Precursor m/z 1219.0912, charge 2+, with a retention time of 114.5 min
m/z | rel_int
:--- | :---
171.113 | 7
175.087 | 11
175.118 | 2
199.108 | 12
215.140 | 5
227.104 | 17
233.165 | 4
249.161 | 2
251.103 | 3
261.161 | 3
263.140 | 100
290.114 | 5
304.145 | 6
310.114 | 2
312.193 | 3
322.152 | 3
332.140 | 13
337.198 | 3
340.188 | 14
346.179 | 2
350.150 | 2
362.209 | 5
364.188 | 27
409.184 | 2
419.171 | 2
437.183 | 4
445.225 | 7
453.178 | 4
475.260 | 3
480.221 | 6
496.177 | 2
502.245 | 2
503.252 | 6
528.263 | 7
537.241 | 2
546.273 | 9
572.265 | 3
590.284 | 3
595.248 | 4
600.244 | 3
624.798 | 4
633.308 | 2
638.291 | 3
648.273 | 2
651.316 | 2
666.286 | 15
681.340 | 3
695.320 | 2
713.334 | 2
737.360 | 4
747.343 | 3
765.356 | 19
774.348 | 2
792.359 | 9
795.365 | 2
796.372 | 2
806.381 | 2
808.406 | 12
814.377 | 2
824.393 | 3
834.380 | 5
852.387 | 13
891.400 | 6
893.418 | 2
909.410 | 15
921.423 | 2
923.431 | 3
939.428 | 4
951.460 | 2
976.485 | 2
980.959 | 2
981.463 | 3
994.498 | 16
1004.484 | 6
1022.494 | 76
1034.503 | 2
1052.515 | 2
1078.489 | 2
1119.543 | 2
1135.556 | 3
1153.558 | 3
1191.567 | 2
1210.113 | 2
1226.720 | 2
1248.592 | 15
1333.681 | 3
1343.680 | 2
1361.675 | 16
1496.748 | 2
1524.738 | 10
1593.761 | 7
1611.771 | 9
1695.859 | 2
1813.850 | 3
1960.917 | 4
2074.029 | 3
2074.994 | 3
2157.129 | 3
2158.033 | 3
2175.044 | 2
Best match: AVGHDGEVSGLPEIYSW[+15.9949]FITPF
Match confidence: fairly confident
Error: +1.7 ppm; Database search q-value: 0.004; Taxon: Bombyx mori; Neutral mass: 2436.168 Da
Assignments: {"263.140": "y_2+", "364.188": "y_3+", "171.113": "b_2+", "480.221": "b_5+", "537.241": "b_6+", "666.286": "b_7+", "765.356": "b_8+", "852.387": "b_9+", "909.410": "b_10+", "1022.494": "b_11+", "1119.543": "b_12+", "1248.592": "b_13+", "624.798": "b_13++", "1361.675": "b_14+", "681.340": "b_14++", "1524.738": "b_15+", "1611.771": "b_16+", "806.381": "b_16++", "1813.850": "b_17+", "1960.917": "b_18+", "980.959": "b_18++", "2175.044": "b_20+", "346.179": "y_3-H2O+", "808.406": "y_6-H2O+", "648.273": "b_7-H2O+", "747.343": "b_8-H2O+", "834.380": "b_9-H2O+", "891.400": "b_10-H2O+", "1004.484": "b_11-H2O+", "1593.761": "b_16-H2O+", "638.291": "a_7+", "737.360": "a_8+", "824.393": "a_9+", "994.498": "a_11+", "1333.681": "a_14+", "1496.748": "a_15+", "199.108": "internal TP", "215.140": "internal IT", "227.104": "internal PE", "233.165": "internal FI-CO", "251.103": "internal YS", "261.161": "internal FI", "290.114": "internal SW[+15.9949]", "310.114": "internal GHD", "312.193": "internal ITP", "340.188": "internal LPE", "350.150": "internal W[+15.9949]F", "362.209": "internal FIT", "409.184": "internal VGHD", "419.171": "internal SW[+15.9949]F-H2O", "437.183": "internal SW[+15.9949]F", "453.178": "internal YSW[+15.9949]", "503.252": "internal PEIY", "590.284": "internal PEIYS", "600.244": "internal YSW[+15.9949]F", "792.359": "internal PEIYSW[+15.9949]", "981.463": "b_18++ iso1"}

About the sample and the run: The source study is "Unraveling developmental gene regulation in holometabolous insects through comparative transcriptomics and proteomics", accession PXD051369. Sample from Bombyx mori. Recorded for this sample: material: whole animal; time: pupa, day 3 post-pupation; stage: pupa. Digestion enzyme: trypsin. Acquired on Orbitrap Exploris 480 with HCD.